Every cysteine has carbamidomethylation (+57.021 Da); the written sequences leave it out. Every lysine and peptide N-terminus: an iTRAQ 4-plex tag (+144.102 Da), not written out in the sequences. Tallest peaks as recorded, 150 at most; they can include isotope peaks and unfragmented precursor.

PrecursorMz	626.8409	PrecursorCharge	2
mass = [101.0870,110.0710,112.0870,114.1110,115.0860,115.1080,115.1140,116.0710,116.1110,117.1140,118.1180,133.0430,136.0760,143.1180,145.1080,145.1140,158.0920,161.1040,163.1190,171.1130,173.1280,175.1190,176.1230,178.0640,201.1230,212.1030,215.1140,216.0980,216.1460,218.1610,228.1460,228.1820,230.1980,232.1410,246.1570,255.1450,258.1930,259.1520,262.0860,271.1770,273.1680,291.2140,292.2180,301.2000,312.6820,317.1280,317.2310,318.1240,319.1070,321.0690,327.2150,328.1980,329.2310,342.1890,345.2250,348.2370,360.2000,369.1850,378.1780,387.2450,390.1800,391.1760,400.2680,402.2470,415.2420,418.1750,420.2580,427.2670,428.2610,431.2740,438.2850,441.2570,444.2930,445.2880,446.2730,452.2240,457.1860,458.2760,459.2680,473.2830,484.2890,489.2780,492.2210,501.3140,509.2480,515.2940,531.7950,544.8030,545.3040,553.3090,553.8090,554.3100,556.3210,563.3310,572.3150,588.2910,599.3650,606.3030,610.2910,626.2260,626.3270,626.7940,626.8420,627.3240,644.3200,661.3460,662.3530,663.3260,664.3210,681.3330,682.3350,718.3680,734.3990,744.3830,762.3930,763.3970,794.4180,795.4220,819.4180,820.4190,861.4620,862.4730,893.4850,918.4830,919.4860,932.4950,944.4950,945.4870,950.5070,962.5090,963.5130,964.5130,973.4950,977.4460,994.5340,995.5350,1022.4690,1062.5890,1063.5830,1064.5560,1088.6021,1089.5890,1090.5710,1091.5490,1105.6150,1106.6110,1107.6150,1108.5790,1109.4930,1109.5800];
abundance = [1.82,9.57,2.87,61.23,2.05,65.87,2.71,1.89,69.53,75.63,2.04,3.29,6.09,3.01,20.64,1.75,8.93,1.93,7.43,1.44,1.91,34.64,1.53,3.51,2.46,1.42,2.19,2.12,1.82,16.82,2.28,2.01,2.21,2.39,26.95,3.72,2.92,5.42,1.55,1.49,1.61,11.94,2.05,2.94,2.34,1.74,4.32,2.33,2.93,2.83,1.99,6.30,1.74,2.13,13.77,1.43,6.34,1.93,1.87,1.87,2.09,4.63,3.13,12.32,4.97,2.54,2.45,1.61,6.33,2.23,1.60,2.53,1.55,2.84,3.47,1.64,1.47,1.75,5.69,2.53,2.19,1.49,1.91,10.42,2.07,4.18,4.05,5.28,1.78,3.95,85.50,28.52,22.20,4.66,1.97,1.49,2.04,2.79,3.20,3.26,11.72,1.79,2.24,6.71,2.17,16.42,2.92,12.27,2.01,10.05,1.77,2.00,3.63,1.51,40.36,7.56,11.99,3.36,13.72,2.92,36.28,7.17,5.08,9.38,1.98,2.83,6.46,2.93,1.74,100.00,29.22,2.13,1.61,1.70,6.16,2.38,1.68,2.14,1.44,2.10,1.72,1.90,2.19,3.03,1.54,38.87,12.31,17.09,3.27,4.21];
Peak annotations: [(112.0870, "imm. R-NH3"), (114.1110, "reporter ion"), (115.1080, "reporter ion"), (115.1140, "reporter ion"), (116.1110, "reporter ion"), (117.1140, "reporter ion"), (118.1180, "reporter ion 13C"), (136.0760, "imm. Y"), (145.1080, "cleaved tag"), (158.0920, "y1-NH3"), (175.1190, "y1"), (176.1230, "y1 13C"), (215.1140, "y2-NH3"), (232.1410, "y2"), (259.1520, "b1"), (342.1890, "b2-H2O"), (360.2000, "b2"), (378.1780, "y3-NH3"), (431.2740, "a3"), (441.2570, "b3-H2O"), (452.2240, "y4"), (459.2680, "b3"), (492.2210, "y5-NH3"), (509.2480, "y5"), (610.2910, "y6"), (626.8420, "precursor^2+"), (663.3260, "y7-H2O"), (681.3330, "y7"), (682.3350, "y7 13C"), (794.4180, "y8"), (795.4220, "y8 13C"), (893.4850, "y9"), (994.5340, "y10"), (995.5350, "y10 13C")]
Rank 1: NTVIATGGYGR
Posterior probability: 0.99
Mods: only the fixed ones
Elemental formula: C51[13C]3H89N16[15N]O17
Monoisotopic mass: 1251.6693 Da
Mass error: -1.7 ppm
Explained intensity: 35%
Bonds covered: 9 of 10
Protein: Succinate dehydrogenase [ubiquinone] flavoprotein subunit, mitochondrial (Sdha, Q8K2B3)
Organism: Mus musculus
Measured neutral mass: 1251.667 Da
Residues the ladder does not order: G8-Y9

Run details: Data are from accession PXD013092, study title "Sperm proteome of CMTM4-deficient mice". The sample under study is from Mus musculus. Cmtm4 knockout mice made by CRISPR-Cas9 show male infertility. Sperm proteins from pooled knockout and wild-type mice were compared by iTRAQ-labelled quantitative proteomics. Protease for the digest: trypsin. The measurements were made on Q Exactive.